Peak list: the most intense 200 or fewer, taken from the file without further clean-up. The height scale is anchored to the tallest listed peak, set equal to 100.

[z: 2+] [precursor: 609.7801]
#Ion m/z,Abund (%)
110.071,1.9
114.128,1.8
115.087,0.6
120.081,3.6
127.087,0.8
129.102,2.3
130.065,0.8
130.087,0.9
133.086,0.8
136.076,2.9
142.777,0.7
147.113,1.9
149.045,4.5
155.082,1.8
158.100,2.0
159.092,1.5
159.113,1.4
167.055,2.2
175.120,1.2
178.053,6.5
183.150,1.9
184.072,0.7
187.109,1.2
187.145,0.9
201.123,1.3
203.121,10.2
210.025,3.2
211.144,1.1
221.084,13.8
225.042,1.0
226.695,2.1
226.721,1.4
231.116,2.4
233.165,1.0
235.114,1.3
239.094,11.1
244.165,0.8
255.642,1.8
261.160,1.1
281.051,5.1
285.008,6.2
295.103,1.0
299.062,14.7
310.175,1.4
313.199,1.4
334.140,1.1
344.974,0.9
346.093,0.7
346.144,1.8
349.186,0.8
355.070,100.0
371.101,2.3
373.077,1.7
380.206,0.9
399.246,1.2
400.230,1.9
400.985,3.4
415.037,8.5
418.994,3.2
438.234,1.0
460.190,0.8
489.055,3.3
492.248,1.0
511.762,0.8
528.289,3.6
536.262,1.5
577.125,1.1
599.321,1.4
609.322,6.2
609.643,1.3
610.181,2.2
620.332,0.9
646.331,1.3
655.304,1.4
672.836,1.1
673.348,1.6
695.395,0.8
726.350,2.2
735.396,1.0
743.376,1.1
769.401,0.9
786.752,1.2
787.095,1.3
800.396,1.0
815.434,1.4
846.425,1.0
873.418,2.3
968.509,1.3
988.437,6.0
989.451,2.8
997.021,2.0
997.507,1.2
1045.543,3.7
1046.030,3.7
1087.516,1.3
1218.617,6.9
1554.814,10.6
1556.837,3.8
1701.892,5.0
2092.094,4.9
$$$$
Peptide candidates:
1. MVDFAMDVYK [very likely]
Mods: none
Elemental formula: C55H83N11O16S2
Calculated mass: 1217.5461 Da
Precursor mass error: -0.3 ppm
Bond coverage: 7 of 9
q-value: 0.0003
Species: Homo sapiens
Neutral mass: 1217.546 Da
Specificity: one end was not made by the enzyme
Residues whose order the peaks leave open: M6-V8
Ions assigned:
* 120.08 = imm. F
* 129.10 = y1-H2O+
* 130.09 = y1-NH3+
* 136.08 = imm. Y
* 147.11 = y1+
* 203.12 = a2+
* 231.12 = b2+
* 310.18 = y2+
* 346.14 = b3+
* 655.30 = y5+
* 726.35 = y6+
* 873.42 = y7+
* 988.44 = y8+
* 1087.52 = y9+

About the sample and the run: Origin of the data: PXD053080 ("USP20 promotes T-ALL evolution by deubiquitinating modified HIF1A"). Organism: Homo sapiens. The study asks which substrates the deubiquitinase USP20 binds in T-cell acute lymphoblastic leukemia, with HIF1A as the candidate. Conditions of this sample: material: cell lysate immunoprecipitate; genotype: USP20-Flag overexpression; treatment: anti-Flag (USP20-Flag) pull-down. enzyme=trypsin. The instrument was Orbitrap Exploris 480. Peaks come from MaxQuant's processed lists, in which most multiply charged fragments are given as 1+.